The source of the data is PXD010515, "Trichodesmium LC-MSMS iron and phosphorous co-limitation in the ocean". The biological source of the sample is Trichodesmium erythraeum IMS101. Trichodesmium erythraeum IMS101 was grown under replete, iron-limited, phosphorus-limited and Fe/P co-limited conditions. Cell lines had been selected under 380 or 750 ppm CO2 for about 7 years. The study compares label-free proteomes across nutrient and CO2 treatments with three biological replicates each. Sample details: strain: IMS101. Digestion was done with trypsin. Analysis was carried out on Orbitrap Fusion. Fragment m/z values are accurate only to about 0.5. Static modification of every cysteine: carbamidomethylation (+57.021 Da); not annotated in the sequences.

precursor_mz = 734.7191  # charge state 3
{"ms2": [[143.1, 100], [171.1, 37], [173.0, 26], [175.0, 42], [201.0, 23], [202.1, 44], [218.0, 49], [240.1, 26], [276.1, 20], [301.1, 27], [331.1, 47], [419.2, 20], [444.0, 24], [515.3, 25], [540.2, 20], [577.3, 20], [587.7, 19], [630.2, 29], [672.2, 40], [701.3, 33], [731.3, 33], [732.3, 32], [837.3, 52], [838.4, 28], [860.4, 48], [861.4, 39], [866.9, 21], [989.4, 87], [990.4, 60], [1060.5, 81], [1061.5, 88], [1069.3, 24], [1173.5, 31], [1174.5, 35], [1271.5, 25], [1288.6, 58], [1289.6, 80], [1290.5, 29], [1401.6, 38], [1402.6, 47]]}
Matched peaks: 175.0 (y1), 515.3 (y4), 630.2 (y5), 731.3 (y6), 860.4 (y7), 989.4 (y8), 1060.5 (y9), 1173.5 (y10), 587.7 (y10(2+)), 1288.6 (y11), 1401.6 (y12), 701.3 (y12(2+)), 866.9 (y15(2+)), 171.1 (b2), 672.2 (b13(2+)), 1271.5 (y11-17), 240.1 (b3-18), 143.1 (a2), 990.4 (y8 iso1)
Plausible peptides: {"GISNVGCIIDLAEETDVIKR": "99%"}
Modified residues: only the fixed ones; Error: -0.3 ppm; Matched intensity: 52%; Bond coverage: 12 of 19; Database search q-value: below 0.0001; Organism: Trichodesmium erythraeum